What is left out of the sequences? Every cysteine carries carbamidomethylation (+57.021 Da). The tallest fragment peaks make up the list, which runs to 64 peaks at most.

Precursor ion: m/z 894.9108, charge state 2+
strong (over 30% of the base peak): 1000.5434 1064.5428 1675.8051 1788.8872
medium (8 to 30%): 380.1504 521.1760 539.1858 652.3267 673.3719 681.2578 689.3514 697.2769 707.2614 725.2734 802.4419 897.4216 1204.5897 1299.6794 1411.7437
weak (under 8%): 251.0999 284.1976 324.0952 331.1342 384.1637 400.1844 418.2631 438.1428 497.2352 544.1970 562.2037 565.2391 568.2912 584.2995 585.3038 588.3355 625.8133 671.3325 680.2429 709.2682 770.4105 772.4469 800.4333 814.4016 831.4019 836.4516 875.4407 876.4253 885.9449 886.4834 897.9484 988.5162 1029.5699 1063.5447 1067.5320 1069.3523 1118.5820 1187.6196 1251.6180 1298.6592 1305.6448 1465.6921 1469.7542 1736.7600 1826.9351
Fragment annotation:
418.26,y4
652.33,y6
836.45,y8
1064.54,y10
625.81,y11 2+
1465.69,y13
324.10,b2
438.14,b3
539.19,b4
725.27,b5
588.34,y6-CH4SO
772.45,y8-CH4SO
1000.54,y10-CH4SO
521.18,b4-H2O
707.26,b5-H2O
562.20,CNTW internal
Sequences that fit:
  YCNTWPMAISM[Oxidation]LASK (prob. 0.99)
Mods: oxidation on M11; Formula: C78H121N19O23S3; Calculated monoisotopic mass: 1787.8045 Da; Intensity explained: 33%; From protein: Sorbitol dehydrogenase (Sord, Q64442); Position in protein: 300-314; Protein's organism: Mus musculus

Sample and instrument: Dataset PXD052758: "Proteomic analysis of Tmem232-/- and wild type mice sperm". Organism(s): Mus musculus. Sample details: material: sperm from caudal epididymis; time: 8 weeks old; multiplexed genotypes: Tmem232 knockout and wild type. The digesting enzyme was trypsin. These spectra were measured on timsTOF Pro. Fragments with a clear isotope pattern were recalculated as singly charged ions.